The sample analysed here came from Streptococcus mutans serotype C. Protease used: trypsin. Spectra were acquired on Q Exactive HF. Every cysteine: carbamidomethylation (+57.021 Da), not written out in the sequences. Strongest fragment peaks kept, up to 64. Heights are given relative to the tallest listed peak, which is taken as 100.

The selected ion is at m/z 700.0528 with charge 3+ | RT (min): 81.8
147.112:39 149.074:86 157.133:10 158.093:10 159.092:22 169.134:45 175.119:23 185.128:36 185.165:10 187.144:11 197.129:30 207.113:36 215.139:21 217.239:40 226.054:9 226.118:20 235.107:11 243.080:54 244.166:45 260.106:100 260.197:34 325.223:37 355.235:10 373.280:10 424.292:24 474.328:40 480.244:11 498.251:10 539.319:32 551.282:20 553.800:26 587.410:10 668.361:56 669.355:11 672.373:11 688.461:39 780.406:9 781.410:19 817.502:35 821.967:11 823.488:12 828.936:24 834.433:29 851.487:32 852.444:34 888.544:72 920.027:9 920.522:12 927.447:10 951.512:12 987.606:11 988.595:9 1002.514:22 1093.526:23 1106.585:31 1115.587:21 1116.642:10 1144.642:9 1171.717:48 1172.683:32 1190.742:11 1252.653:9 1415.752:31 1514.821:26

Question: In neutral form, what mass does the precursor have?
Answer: 2097.137 Da, i.e. (m/z − 1.00728) × 3.

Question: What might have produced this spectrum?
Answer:
  MQPVKVDEPSVAETITILK (high, 99%)

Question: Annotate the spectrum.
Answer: 260.106 = b2 | 888.544 = y8 | 668.361 = int(PVKVDE) | 243.080 = b2-NH3 | 474.328 = y4 | 147.112 = y1 | 688.461 = y6 | 325.223 = int(PVK) | 817.502 = y7 | 260.197 = y2 | 539.319 = int(PVKVD) | 1415.752 = y13 | 1514.821 = y14 | 424.292 = int(PVKV) | 1093.526 = b10-H2O | 920.522 = y17++ iso1 | 987.606 = y9 | 187.144 = y3++ | 821.967 = y15++ | 373.280 = y3 | 927.447 = b8 | 587.410 = y5 | 780.406 = b7-H2O | 920.027 = y17++

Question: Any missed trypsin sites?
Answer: 1, namely after K5.

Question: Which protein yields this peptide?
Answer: ATP-dependent Clp protease ATP-binding subunit (IGS65_005135, A0AAX1JZI0), residues 285 to 303.